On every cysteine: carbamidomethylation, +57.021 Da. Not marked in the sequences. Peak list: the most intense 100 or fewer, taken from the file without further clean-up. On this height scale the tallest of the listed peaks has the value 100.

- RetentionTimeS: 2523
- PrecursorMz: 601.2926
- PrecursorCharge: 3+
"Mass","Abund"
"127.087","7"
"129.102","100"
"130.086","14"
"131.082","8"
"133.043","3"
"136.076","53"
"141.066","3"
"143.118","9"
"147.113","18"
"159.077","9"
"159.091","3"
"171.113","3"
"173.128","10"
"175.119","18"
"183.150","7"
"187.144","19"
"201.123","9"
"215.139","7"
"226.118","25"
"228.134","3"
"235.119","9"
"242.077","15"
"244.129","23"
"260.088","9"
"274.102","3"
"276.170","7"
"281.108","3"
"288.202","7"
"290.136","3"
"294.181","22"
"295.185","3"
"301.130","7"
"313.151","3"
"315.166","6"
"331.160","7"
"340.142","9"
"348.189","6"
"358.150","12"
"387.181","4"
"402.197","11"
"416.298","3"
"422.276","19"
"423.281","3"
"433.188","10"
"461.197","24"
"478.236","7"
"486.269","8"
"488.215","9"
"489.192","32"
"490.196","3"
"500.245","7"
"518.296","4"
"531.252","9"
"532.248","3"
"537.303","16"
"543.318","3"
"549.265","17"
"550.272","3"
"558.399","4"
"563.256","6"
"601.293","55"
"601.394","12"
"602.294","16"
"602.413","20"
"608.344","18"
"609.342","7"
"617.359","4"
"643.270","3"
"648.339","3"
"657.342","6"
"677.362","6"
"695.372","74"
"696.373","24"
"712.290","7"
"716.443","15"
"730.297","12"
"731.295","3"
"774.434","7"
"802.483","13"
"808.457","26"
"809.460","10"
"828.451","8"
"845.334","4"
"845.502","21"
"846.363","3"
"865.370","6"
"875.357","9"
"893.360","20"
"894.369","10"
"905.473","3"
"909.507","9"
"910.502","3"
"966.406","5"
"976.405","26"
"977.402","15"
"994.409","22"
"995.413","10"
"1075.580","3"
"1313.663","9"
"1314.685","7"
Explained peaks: 129.102: y1-H2O+; 130.086: y1-NH3+; 131.082: SA-CO internal; 136.076: imm(Y); 141.066: SA-H2O internal; 147.113: y1+; 159.077: SA internal; 173.128: LS-CO internal; 187.144: TL-CO internal; 201.123: LS internal; 215.139: TL internal; 235.119: HP internal; 244.129: DK internal; 274.102: SAD internal; 276.170: y2-H2O+; 294.181: y2+; 295.185: y2+ iso1; 301.130: YH internal; 315.166: ADK internal; 348.189: y6++; 358.150: GYH internal; 402.197: SADK internal; 422.276: y3+; 423.281: y3+ iso1; 461.197: a4+; 489.192: b4+; 490.196: b4+ iso1; 537.303: y4+; 601.293: parent+++; 608.344: y5+; 643.270: b6+; 648.339: y12-H2O++; 657.342: y12++; 677.362: y6-H2O+; 695.372: y6+; 696.373: y6+ iso1; 712.290: b7-H2O+; 730.297: b7+; 731.295: b7+ iso1; 808.457: y7+; 809.460: y7+ iso1; 865.370: a8+; 875.357: b8-H2O+; 893.360: b8+; 894.369: b8+ iso1; 909.507: y8+; 976.405: b9-H2O+; 977.402: b9-H2O+ iso1; 994.409: b9+; 995.413: b9+ iso1; 1313.663: y12+
Peptide: MGYHPGSYTLSADKFK (0.99)
Calculated monoisotopic mass: 1800.8505 Da | Organism: Dreissena polymorpha | Neutral mass: 1800.856 Da | Order taken from the database: M1-H4, P5-G6

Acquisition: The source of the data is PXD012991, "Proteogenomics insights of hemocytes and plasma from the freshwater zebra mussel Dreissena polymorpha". Origin (species): Dreissena polymorpha. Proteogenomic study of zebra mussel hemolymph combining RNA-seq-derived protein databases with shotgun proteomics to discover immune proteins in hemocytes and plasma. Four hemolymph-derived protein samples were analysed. Proteolysis was carried out with trypsin. Run on Q Exactive.